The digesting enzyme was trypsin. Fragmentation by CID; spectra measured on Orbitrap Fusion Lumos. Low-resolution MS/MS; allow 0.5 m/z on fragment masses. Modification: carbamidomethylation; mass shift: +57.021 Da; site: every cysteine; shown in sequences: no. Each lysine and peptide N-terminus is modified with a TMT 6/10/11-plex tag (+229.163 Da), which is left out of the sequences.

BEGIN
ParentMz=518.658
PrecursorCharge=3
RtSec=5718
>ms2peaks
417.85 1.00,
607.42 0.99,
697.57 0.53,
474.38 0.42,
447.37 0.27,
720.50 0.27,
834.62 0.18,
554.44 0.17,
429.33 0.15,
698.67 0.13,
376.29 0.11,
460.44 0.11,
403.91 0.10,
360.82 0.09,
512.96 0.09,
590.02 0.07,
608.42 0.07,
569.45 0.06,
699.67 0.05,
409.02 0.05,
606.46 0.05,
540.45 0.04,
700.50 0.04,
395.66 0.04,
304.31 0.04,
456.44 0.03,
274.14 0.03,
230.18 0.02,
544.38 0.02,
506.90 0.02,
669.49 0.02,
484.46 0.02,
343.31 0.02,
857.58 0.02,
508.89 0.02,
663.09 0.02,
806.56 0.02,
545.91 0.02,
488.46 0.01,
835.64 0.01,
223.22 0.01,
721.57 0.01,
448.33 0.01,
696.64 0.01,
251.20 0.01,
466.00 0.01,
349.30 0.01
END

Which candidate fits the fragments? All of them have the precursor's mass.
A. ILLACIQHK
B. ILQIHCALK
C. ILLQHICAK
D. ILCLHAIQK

C, i.e. ILLQHICAK. Number of matched b and y ions: 7 for A, 12 for B, 18 for C and 5 for D.

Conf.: near certain, 99%
Assignments: 376.29 is y1 | 447.37 is y2 | 607.42 is y3 | 304.31 is y3++ | 720.50 is y4 | 360.82 is y4++ | 857.58 is y5 | 606.46 is y8++ | 456.44 is b2 | 569.45 is b3 | 697.57 is b4 | 834.62 is b5 | 417.85 is b5++ | 474.38 is b6++ | 554.44 is b7++ | 590.02 is b8++ | 409.02 is b5-H2O++ | 429.33 is y5++ or y2-H2O | 512.96 is prec-H2O+++ | 448.33 is y2 iso1 | 608.42 is y3 iso1 | 698.67 is b4 iso1 | 721.57 is y4 iso1 | 835.64 is b5 iso1